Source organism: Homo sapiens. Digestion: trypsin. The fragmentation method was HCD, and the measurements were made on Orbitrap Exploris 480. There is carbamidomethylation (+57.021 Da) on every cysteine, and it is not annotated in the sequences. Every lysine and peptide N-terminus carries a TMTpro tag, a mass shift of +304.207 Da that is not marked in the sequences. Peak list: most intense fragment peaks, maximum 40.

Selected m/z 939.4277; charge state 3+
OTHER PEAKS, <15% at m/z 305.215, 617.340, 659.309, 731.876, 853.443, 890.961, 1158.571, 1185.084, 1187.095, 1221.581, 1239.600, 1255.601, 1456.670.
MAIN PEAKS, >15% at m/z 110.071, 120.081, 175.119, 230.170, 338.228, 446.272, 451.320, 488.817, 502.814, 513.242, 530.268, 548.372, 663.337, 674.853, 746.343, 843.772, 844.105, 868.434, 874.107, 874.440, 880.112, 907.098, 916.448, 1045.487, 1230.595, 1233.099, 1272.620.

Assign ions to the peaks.
530.268 -> y5; 916.448 -> y9; 446.272 -> b5-H3PO4++; 1272.620 -> y12; 746.343 -> y7; 1045.487 -> y10; 502.814 -> b6-H3PO4++; 175.119 -> y1; 513.242 -> y5-NH3; 338.228 -> b3++; 120.081 -> Imm-F; 1158.571 -> y11; 1255.601 -> y12-NH3; 305.215 -> cleaved tag; 659.309 -> y6; 1456.670 -> y14-H3PO4

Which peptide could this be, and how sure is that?
1) TLRFS(ph)LCS(ph)DNLEGISEGPSNR, high, 95%

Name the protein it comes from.
GTPase-activating protein and VPS9 domain-containing protein 1 (GAPVD1, Q14C86), residues 562 to 582.